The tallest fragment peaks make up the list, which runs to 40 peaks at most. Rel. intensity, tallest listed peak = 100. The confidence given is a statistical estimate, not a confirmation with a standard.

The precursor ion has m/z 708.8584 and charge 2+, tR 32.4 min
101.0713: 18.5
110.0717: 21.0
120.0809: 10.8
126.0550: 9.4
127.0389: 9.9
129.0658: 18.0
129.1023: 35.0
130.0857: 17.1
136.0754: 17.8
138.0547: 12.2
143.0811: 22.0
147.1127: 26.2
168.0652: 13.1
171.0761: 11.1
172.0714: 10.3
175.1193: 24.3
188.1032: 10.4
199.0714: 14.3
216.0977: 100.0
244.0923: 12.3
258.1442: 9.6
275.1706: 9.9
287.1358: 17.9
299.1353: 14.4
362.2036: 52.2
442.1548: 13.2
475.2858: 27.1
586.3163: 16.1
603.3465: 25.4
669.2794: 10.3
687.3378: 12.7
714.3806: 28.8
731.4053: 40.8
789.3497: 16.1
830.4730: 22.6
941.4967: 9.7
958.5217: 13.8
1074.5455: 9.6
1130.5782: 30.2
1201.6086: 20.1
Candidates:
- TNAGDQVQQLSQK (near certain, 99%)
Chemical formula: C57H97N19O23; Precursor error: +1.3 ppm; Backbone bonds with an ion: 10 of 12; Measured neutral mass: 1415.702 Da; Specificity: one end was not made by the enzyme
Matched peaks:
mz,ion
101.07,immonium Q
129.07,internal-AG
129.10,y1-H2O
130.09,y1-NH3
147.11,y1
188.10,a2
199.07,b2-NH3
216.10,b2
244.09,internal-DQ
258.14,y2-NH3
275.17,y2
287.14,b3
362.20,y3
442.15,b5-NH3
475.29,y4
586.32,y5-NH3
603.35,y5
669.28,b7-NH3
714.38,y6-NH3
731.41,y6
830.47,y7
941.50,y8-NH3
958.52,y8
1130.58,y10
1201.61,y11

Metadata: Material from Drosophila melanogaster was analysed. Protease used: trypsin. Spectra were acquired by HCD fragmentation; the instrument was Q Exactive.